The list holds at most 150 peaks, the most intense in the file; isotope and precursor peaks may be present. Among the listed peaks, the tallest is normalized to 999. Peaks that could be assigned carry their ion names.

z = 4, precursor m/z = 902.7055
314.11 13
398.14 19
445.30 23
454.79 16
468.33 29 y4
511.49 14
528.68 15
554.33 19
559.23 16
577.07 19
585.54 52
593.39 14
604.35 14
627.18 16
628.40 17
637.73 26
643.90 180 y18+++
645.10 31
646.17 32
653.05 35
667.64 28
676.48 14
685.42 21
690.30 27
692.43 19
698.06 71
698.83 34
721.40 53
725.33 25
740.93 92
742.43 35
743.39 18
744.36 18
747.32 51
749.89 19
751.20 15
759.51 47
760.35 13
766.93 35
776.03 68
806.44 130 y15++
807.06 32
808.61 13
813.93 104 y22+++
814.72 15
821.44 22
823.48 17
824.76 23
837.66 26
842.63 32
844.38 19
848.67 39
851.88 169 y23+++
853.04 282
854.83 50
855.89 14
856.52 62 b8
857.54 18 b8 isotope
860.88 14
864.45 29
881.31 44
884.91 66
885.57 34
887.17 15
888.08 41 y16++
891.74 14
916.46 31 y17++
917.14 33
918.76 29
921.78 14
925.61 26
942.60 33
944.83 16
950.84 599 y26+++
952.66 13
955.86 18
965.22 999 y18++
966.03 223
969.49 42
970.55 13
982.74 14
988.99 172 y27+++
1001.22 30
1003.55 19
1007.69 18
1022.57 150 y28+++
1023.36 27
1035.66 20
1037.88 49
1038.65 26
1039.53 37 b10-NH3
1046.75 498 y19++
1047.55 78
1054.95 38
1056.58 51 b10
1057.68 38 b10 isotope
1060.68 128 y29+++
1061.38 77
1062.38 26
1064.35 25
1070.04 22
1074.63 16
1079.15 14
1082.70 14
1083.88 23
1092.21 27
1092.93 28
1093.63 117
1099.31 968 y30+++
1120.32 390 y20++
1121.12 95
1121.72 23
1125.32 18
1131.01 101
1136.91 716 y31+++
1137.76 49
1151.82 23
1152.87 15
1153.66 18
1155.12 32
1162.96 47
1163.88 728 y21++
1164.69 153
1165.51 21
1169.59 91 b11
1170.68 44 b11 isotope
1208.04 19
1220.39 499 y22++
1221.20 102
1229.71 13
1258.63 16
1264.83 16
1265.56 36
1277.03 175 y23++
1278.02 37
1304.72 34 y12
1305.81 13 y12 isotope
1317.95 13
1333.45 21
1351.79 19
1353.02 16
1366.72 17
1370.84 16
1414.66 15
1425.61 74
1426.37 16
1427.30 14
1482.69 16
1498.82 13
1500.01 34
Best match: SLIDDTNPSLIISFYPGYAVHPDHEATADAVIR[+10.0083] (prob. 99%)
Chemical formula: C156[13C]6H245N37[15N]4O52
Calculated monoisotopic mass: 3606.7870 Da
Error: +1.6 ppm
Share of listed intensity explained: 63%
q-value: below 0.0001
Protein: Uncharacterized protein (NWMN_0530, A0A0H3KEM8)
Protein positions: 104-136
Measured neutral mass: 3606.793 Da
Stretches of unproven order: S1-L2, S9-L10, A19-H21, P22-D29, A30-R33

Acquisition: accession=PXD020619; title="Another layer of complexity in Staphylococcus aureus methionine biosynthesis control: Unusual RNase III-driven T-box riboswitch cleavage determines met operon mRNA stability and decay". The biological material was derived from Staphylococcus aureus subsp. aureus str. Newman. Proteins were proteolysed with trypsin. Method used for fragmentation: CID. The fragment scans are low resolution (about ±0.5 m/z).